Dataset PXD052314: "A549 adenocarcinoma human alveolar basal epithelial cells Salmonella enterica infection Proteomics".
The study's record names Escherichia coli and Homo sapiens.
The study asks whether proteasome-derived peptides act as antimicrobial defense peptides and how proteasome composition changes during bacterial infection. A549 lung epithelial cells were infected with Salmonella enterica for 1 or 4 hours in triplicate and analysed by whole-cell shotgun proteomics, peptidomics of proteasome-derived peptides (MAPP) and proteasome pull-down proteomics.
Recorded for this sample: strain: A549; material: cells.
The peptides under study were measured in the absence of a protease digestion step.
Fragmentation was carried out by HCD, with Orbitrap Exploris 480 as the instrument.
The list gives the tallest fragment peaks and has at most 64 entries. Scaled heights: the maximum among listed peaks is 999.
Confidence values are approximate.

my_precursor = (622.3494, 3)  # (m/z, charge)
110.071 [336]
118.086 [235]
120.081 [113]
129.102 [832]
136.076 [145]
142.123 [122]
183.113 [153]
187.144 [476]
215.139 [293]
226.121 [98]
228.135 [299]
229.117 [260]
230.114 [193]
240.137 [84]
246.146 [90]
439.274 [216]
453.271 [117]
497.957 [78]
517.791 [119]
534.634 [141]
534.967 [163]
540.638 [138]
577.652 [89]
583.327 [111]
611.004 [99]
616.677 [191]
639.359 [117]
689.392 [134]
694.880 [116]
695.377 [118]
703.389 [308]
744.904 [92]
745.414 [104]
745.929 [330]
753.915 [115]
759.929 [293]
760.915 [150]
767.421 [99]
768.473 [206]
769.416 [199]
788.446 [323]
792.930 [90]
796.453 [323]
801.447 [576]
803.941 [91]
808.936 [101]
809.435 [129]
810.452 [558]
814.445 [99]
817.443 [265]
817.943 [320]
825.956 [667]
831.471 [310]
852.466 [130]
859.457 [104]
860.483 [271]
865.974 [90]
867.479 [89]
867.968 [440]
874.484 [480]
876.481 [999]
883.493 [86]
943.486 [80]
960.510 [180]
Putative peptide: ITILRGNHESRQITQV
Est. probability: 0.80
Close rivals: ITLIRGNHESRQITQV (confidence 0.10)
The I/L forms fit the peaks equally well.
Neutral mass: 1864.026 Da
Peak labels (first sequence): {"imm. H": 110.071, "y1": 118.086, "a2": 187.144, "b2": 215.139, "y2-H2O": 228.135, "y2-NH3": 229.117, "internal TQ": 230.114, "y2": 246.146, "b8^2+": 453.271, "b9^2+": 517.791, "parent-NH3^3+": 616.677, "b11^2+": 639.359, "b12-NH3^2+": 694.880, "b12-NH3^2+ M+1": 695.377, "b12^2+": 703.389, "b13^2+": 759.929, "b7": 768.473, "y13^2+": 769.416, "b14-H2O^2+": 801.447, "b14^2+": 810.452, "y7-NH3": 814.445, "y14-NH3^2+": 817.443, "y14-NH3^2+ M+1": 817.943, "y14^2+": 825.956, "y7": 831.471, "b15-NH3^2+": 865.974, "y15-H2O^2+": 867.479, "y15-NH3^2+": 867.968, "b15^2+": 874.484, "y15^2+": 876.481, "y8-NH3": 943.486, "y8": 960.510}